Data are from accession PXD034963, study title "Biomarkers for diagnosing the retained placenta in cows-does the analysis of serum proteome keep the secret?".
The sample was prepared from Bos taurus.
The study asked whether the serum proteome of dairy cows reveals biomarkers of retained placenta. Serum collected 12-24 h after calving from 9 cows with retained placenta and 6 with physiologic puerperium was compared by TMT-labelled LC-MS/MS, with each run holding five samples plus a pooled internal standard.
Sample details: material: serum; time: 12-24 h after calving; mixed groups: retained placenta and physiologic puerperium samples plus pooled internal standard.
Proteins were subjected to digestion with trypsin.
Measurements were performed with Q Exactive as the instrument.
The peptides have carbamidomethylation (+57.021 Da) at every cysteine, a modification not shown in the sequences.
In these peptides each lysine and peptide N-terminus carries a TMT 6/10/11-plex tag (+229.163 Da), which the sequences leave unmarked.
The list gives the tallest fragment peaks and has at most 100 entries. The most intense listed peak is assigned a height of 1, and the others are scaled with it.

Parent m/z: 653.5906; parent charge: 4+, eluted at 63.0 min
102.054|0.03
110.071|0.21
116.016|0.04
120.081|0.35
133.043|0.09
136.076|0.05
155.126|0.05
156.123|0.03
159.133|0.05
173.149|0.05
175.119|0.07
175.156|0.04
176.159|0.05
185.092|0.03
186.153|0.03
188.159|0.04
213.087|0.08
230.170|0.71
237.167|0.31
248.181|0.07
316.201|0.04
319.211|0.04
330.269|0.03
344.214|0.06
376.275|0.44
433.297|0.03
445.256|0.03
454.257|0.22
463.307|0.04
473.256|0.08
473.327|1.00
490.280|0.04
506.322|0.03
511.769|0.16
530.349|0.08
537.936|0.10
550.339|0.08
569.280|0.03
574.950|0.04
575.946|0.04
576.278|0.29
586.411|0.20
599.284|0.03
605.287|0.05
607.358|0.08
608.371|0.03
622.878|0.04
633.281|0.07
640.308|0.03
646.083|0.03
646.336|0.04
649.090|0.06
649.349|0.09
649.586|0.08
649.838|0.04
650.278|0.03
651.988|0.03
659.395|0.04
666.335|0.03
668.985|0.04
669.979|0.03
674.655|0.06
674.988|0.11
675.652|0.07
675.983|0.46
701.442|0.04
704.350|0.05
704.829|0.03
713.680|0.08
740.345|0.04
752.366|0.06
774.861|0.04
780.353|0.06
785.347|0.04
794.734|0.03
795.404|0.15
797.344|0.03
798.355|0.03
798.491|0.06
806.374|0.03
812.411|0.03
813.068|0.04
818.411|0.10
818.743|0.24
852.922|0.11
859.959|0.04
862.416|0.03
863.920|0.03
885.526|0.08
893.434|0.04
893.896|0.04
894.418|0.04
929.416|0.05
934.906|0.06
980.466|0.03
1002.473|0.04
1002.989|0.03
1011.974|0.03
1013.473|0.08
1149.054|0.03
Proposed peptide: NECFLSHKDDSPDLPK and a sodium ion in place of a proton (+21.982 Da), position not fixed by the fragments [90%]
Source protein: Albumin (ALB, P02769) | Residues: 123-138 | Species: Bos taurus
Fragment assignments:
376.28: y1
473.33: y2
237.17: y2++
586.41: y3
701.44: y4
798.49: y5
885.53: y6
511.77: y7++
569.28: y8++
859.96: y11++
344.21: b1
473.26: b2
633.28: b3
780.35: b4
893.43: b5
980.47: b6
795.40: b9++
863.92: b10++
576.28: b10+++
605.29: b11+++
1013.47: b13++
675.98: b13+++
713.68: b14+++
445.26: a2
649.09: precursor-H2O++++
185.09: int. SP
213.09: int. PD
102.05: imm. E
110.07: imm. H
120.08: imm. F
133.04: imm. C(cam)
230.17: whole tag